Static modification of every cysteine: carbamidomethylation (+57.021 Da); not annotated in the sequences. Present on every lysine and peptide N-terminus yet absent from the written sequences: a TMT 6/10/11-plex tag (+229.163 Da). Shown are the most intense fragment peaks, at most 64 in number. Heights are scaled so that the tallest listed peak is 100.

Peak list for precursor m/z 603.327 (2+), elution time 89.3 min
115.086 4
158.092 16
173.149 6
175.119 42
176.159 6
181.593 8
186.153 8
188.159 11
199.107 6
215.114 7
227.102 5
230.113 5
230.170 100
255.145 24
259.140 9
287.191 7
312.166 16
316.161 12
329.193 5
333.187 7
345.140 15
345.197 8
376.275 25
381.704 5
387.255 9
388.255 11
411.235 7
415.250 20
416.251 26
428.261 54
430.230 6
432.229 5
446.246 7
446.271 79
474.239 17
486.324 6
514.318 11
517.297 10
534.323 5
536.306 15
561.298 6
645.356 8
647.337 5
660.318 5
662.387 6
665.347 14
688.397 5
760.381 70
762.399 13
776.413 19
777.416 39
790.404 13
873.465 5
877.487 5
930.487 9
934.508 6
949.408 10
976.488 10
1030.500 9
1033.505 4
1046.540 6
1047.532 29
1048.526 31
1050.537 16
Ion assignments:
cleaved tag 230.170
y4 446.271
b4 760.381
y4-H2O 428.261
y1 175.119
b1 416.251
y1-NH3 158.092
int. TQD 345.140
y7 790.404
y3-NH3 316.161
a1 388.255
b2 517.297
y2-NH3 259.140
b6 930.487
b3 645.356
y3 333.187
y5 561.298
b5 873.465
Proposed peptide: WTQDLGTR
Conf.: 99%
Modifications: only the fixed ones
Bonds covered: 7 of 7
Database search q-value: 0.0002

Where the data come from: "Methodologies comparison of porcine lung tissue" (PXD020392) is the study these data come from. The sample originates from Sus scrofa domesticus. Sample conditions: material: lung tissue; tmt mix: control and hydrogen sulfide inhalation lung samples; fraction: fraction 4. Protein digestion was performed with trypsin. Fragmentation by HCD; spectra measured on Orbitrap Fusion Lumos.